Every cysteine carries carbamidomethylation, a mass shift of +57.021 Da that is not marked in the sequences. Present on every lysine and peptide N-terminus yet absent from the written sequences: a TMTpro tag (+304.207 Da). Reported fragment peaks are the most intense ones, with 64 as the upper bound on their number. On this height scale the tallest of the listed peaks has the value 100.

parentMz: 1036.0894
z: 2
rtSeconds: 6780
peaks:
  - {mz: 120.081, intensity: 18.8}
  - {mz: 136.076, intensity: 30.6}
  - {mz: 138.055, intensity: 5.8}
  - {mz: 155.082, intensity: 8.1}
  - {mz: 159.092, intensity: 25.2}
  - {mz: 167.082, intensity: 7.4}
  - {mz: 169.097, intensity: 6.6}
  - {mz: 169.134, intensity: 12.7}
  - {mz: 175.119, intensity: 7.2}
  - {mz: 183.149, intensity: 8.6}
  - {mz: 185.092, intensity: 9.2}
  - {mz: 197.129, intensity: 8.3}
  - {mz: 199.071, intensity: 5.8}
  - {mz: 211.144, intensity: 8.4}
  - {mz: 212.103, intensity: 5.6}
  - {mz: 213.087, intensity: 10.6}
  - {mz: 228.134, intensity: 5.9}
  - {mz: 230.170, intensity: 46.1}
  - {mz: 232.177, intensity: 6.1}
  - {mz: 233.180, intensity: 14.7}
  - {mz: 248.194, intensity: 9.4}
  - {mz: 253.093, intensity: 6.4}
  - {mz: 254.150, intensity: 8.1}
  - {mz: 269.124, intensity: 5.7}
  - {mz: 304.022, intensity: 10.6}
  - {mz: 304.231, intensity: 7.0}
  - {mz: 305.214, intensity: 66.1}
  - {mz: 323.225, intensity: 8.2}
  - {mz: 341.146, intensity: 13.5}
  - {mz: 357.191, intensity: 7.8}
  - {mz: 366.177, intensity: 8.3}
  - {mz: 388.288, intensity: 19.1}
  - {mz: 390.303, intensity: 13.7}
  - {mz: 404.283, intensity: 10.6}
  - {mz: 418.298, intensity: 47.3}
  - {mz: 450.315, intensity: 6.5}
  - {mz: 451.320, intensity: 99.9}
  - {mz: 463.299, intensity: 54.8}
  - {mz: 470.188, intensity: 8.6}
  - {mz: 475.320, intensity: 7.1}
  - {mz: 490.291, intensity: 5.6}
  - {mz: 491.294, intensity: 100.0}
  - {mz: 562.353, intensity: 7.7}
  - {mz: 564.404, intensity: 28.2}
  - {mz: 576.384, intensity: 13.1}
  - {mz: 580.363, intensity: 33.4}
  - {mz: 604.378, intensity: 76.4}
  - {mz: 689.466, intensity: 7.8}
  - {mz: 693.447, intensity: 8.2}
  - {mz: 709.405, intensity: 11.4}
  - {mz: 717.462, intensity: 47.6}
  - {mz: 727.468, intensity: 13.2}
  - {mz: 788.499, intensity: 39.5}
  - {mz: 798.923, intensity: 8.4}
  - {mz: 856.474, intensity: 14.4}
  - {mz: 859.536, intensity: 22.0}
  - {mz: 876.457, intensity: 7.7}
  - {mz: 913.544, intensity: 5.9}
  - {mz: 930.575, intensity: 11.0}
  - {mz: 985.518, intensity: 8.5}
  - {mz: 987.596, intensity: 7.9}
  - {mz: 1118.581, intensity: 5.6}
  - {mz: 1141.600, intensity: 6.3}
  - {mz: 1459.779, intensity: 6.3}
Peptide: WLLAAAGVEFEEK
Match probability: 99%
Lower-ranked matches: nothing close
Mods: only the fixed ones
Formula: C85[13C]14H153N17[15N]4O26
Mass error: -0.2 ppm
Intensity explained: 58%
Cleavages seen: 12 of 12
Measured neutral mass: 2070.164 Da
Fragment matches: 120.081 -> immonium F, 159.092 -> immonium W, 228.134 -> int AGV, 305.214 -> intact tag, 451.320 -> y1, 463.299 -> a1, 491.294 -> b1, 562.353 -> y2-H2O, 576.384 -> a2, 580.363 -> y2, 604.378 -> b2, 689.466 -> a3, 709.405 -> y3, 717.462 -> b3, 788.499 -> b4, 856.474 -> y4, 859.536 -> b5, 930.575 -> b6, 985.518 -> y5, 987.596 -> b7, 1141.600 -> y7

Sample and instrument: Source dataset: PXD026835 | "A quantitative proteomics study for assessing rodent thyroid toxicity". Source species: Rattus norvegicus. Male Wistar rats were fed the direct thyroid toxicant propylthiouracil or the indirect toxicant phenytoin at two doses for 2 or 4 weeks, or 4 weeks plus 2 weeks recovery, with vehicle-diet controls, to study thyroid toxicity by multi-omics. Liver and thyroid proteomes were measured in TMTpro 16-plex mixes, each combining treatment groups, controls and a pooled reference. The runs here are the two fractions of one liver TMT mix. Sample details: strain: Wistar (RjHan:WI), male; material: liver; fraction: 2. Digestion: trypsin. Instrument and fragmentation method: Q Exactive HF, HCD.